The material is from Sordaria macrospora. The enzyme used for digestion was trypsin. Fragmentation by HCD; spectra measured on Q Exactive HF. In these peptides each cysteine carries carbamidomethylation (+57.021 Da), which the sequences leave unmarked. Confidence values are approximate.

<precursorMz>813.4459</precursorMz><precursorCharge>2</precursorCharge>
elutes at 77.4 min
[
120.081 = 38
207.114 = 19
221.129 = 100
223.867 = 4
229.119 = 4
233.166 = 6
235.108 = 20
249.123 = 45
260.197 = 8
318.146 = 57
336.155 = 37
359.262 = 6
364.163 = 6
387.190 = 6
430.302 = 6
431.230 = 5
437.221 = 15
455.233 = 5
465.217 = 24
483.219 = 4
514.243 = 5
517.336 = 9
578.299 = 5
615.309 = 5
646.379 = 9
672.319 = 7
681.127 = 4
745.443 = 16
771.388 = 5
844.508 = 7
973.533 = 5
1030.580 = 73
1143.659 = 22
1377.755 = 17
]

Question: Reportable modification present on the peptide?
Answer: Nope.

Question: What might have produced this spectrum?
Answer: TFSFIGEVVESAVIK [0.99]

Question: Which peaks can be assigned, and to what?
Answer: 221.129 is a2 | 1030.580 is y10 | 318.146 is b3-H2O | 249.123 is b2 | 120.081 is F immonium | 336.155 is b3 | 465.217 is b4-H2O | 1143.659 is y11 | 235.108 is internal-FS | 207.114 is internal-FS-CO | 1377.755 is y13 | 745.443 is y7 | 646.379 is y6 | 517.336 is y5 | 260.197 is y2 | 844.508 is y8 | 359.262 is y3 | 387.190 is internal-VESA | 430.302 is y4 | 578.299 is b5-H2O | 483.219 is b4 | 229.119 is internal-EV

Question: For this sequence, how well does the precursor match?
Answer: The calculated m/z comes out at 813.4429, for an error of +3.7 ppm.

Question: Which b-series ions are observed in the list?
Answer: b2, b3 and b4.